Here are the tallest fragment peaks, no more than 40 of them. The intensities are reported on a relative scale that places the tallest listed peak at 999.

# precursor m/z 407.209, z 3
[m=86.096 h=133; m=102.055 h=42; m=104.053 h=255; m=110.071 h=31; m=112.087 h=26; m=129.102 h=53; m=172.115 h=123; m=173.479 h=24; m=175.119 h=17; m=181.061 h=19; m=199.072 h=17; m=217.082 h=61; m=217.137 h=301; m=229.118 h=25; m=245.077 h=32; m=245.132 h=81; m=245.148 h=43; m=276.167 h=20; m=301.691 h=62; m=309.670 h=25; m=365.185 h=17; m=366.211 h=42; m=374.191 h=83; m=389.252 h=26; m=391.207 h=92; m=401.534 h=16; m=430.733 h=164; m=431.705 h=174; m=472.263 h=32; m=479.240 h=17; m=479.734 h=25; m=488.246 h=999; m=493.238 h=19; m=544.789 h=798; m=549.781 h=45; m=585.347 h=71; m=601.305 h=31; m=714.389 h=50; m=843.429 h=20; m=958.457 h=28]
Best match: MLDEEGRTRL, near certain
Elemental formula: C49H86N16O18S
Share of listed intensity explained: 79%
Backbone bonds with an ion: 6 of 9
From protein: RNA polymerase-associated protein LEO1 (LEO1, Q8WVC0)
Residues: 403-412
Measured neutral mass: 1218.605 Da
Fragment assignments: 86.096 immonium L/I; 102.055 immonium E; 104.053 immonium M; 112.087 immonium R-17; 217.082 int. DE-28; 217.137 a2; 229.118 int. LD; 245.077 int. DE; 245.132 b2; 301.691 y5(2+); 366.211 y6(2+); 389.252 y3; 401.534 precursor-17(3+); 430.733 y7(2+); 479.240 y8-18(2+); 479.734 y8-17(2+); 488.246 y8(2+); 544.789 y9(2+); 585.347 y5-17; 714.389 y6-17; 843.429 y7-17; 958.457 y8-17

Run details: The sample originates from Homo sapiens. Sample conditions: run type: fraction series; strain: SK-N-MC expressing HLA-A*02:01; material: cells; health: Ewing sarcoma; treatment: interferon gamma; dose: 100 IU/mL; time: 24 h; extract: HLA class I peptides (bb7.2 immunoprecipitation); fraction: 5. The spectra come from peptides that were not subjected to protease digestion. MS/MS on Orbitrap Fusion, fragmentation by HCD.